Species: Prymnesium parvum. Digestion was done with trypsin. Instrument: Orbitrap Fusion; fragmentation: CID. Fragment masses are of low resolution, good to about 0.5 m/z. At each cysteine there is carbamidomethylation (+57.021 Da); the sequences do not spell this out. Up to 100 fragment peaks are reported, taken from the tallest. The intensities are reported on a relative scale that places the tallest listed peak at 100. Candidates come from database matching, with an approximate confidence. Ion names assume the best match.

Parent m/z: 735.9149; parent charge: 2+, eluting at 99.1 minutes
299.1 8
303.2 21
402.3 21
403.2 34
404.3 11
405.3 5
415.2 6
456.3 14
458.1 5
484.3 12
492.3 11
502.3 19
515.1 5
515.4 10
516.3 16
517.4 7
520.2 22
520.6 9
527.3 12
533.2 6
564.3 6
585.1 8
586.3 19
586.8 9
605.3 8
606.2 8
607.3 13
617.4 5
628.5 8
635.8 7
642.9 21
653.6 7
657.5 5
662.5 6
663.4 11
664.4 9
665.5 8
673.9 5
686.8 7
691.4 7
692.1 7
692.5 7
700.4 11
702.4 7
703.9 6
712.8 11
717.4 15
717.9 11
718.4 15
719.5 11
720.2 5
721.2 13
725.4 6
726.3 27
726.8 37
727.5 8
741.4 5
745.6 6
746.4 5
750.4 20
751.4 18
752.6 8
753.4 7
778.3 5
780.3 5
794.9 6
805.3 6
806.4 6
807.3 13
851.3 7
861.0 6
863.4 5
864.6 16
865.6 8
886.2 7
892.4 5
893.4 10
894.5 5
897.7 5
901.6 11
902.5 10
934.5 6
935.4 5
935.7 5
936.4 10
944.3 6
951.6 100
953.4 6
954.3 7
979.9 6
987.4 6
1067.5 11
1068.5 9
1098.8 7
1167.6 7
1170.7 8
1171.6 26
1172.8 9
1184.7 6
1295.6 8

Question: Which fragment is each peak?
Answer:
951.6,y9
726.8,p-H2O++
520.2,b5
502.3,b5-H2O
456.3,y4
527.3,y5
492.3,a5
1098.8,y10
934.5,y9-NH3
617.4,b6
741.4,y7

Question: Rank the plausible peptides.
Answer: VTATFPIDVAPALR
Assignment confidence: 0.99

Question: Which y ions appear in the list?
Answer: y4, y5, y7, y9 and y10.

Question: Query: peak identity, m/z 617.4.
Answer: m/z 617.4 is labelled b6, which refers to the first 6 residues (VTATFP), charge 1+.